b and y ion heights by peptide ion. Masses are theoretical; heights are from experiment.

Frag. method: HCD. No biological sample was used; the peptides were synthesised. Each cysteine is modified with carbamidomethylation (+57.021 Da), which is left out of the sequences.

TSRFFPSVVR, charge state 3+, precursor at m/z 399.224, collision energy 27
173.10: 1 "b3 2+",
175.12: 25 "y1",
187.13: 1 "y3 2+",
189.09: 2 "b2",
246.63: 3 "b4 2+",
274.19: 24 "y2",
279.17: 62 "y5 2+",
320.17: 6 "b5 2+",
345.19: 16 "b3",
352.71: 1 "y6 2+",
368.69: 6 "b6 2+",
373.26: 36 "y3",
412.21: 1 "b7 2+",
460.29: 100 "y4",
492.26: 31 "b4",
504.29: 5 "y8 2+",
511.28: 5 "b9 2+",
547.81: 19 "y9 2+",
557.34: 100 "y5",
639.32: 69 "b5",
704.41: 1 "y6",
823.41: 4 "b7",
851.48: 1 "y7",
922.48: 1 "b8"

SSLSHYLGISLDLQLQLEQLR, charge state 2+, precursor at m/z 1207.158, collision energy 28
175.12: 26 "y1",
416.26: 18 "y3",
512.25: 46 "b5",
545.30: 8 "y4",
658.39: 17 "y5",
675.31: 99 "b6",
786.45: 20 "y6",
788.39: 88 "b7",
845.42: 43 "b8",
899.53: 25 "y7",
958.50: 100 "b9",
1020.07: 41 "y17 2+",
1027.59: 28 "y8",
1045.53: 28 "b10",
1063.56: 20 "b19 2+",
1063.58: 20 "y18 2+",
1120.10: 8 "b20 2+",
1120.13: 8 "y19 2+",
1140.67: 58 "y9",
1158.62: 9 "b11",
1255.70: 35 "y10",
1273.64: 27 "b12",
1368.78: 39 "y11",
1386.73: 7 "b13",
1455.82: 79 "y12",
1625.92: 51 "y14",
1739.01: 22 "y15"

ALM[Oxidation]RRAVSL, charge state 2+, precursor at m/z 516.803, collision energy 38
132.10: 38 "y1",
185.13: 43 "b2",
219.13: 100 "y2",
318.20: 8 "y3",
322.69: 8 "b5 2+",
351.22: 24 "y6 2+",
407.74: 8 "b7 2+",
451.26: 13 "b8 2+",
488.26: 3 "b4",
545.34: 18 "y5"

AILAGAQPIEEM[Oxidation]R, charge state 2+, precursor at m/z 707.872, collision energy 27
175.12: 2 "y1",
185.13: 33 "b2",
298.21: 40 "b3",
322.15: 4 "y2",
369.25: 13 "b4",
395.69: 3 "y6 2+",
426.27: 8 "b5",
451.20: 7 "y3",
459.72: 2 "y7 2+",
495.24: 1 "y8 2+",
497.31: 16 "b6",
523.75: 2 "y9 2+",
559.27: 8 "y10 2+",
580.24: 7 "y4",
615.81: 18 "y11 2+",
625.37: 11 "b7",
672.35: 1 "y12 2+",
693.32: 3 "y5",
722.42: 1 "b8",
790.38: 100 "y6",
835.50: 1 "b9",
918.43: 22 "y7",
964.55: 1 "b10",
989.47: 12 "y8",
1046.49: 45 "y9",
1093.59: 1 "b11",
1117.53: 25 "y10",
1230.61: 9 "y11",
1240.62: 1 "b12"

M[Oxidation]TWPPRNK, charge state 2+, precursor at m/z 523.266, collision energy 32
147.11: 28 "y1",
249.09: 28 "b2",
306.18: 6 "y5 2+",
399.22: 5 "y6 2+",
435.17: 15 "b3",
514.31: 5 "y4",
611.36: 100 "y5",
797.44: 25 "y6",
898.49: 6 "y7"

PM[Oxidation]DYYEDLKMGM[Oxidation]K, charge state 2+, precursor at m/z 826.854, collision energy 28
147.11: 12 "y1",
245.10: 100 "b2",
294.15: 14 "y2",
351.17: 24 "y3",
360.12: 87 "b3",
482.21: 21 "y4",
523.19: 26 "b4",
723.39: 73 "y6",
778.33: 27 "y12 2+",
815.29: 22 "b6",
838.42: 25 "y7",
930.32: 23 "b7",
967.46: 67 "y8",
1130.52: 68 "y9",
1293.59: 22 "y10",
1408.61: 82 "y11"

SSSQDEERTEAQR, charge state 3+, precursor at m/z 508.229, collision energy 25
175.07: 16 "b2",
175.12: 1 "y1",
262.10: 1 "b3",
374.21: 2 "y3",
380.71: 2 "y6 2+",
445.23: 5 "y7 2+",
503.26: 2 "y4",
509.75: 10 "y8 2+",
567.26: 31 "y9 2+",
604.30: 1 "y5",
631.29: 24 "y10 2+",
674.81: 100 "y11 2+",
718.32: 16 "y12 2+"

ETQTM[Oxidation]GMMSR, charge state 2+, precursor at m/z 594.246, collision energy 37
175.12: 45 "y1",
262.15: 44 "y2",
359.16: 6 "b3",
364.65: 10 "y6 2+",
393.19: 48 "y3",
524.23: 16 "y4",
581.25: 100 "y5",
728.29: 62 "y6",
829.34: 70 "y7",
957.40: 18 "y8"

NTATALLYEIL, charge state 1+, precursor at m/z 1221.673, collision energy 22
287.14: 2 "b3",
459.22: 8 "b5",
572.30: 36 "b6",
685.39: 37 "b7",
848.45: 30 "b8",
977.49: 100 "b9",
1090.58: 99 "b10"

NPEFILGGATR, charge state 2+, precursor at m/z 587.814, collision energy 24
175.12: 3 "y1",
212.10: 37 "b2",
276.17: 4 "y2",
287.67: 1 "y6 2+",
341.15: 32 "b3",
344.21: 1 "y7 2+",
347.20: 3 "y3",
404.23: 17 "y4",
417.75: 2 "y8 2+",
461.25: 99 "y5",
482.27: 3 "y9 2+",
488.21: 33 "b4",
530.79: 73 "y10 2+",
574.33: 100 "y6",
601.30: 27 "b5",
687.41: 64 "y7",
714.38: 16 "b6",
771.40: 3 "b7",
828.43: 1 "b8",
834.48: 62 "y8",
899.46: 1 "b9",
963.53: 19 "y9",
1000.51: 1 "b10",
1060.58: 1 "y10"